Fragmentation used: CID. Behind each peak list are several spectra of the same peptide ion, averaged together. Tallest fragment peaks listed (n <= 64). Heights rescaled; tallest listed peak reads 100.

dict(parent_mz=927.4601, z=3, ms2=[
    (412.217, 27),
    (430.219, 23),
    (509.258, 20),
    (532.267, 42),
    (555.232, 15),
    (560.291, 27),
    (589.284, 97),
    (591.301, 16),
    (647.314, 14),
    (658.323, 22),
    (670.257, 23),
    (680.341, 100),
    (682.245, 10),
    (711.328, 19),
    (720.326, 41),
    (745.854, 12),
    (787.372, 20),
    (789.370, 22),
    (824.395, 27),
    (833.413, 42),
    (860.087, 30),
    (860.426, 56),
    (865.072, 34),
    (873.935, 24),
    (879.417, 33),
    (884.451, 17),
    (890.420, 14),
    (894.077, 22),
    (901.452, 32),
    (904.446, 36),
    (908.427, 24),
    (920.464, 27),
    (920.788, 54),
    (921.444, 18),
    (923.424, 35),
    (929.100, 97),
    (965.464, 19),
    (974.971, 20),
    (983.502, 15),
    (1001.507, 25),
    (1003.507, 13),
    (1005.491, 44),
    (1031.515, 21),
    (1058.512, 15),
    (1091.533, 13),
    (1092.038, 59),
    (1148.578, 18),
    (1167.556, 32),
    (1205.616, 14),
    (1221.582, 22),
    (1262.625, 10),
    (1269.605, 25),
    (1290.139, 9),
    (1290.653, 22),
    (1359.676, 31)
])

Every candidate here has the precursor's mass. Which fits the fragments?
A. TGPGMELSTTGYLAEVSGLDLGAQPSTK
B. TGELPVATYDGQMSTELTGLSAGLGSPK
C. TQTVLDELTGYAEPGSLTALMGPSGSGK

It is C, TQTVLDELTGYAEPGSLTALMGPSGSGK.

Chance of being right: 0.99
What each peak is:
412.217: b4-H2O+
430.219: b4+
532.267: y6+
589.284: y7+
658.323: b6+
680.341: y15++
720.326: y8+
787.372: b7+
833.413: y9+
890.420: y19++
904.446: y10+
921.444: precursor-H2O+++
983.502: b9-H2O+
1001.507: b9+
1005.491: y11+
1058.512: b10+
1167.556: y24-NH3++
1205.616: y13+
1221.582: b11+
1262.625: y14+
1359.676: y15+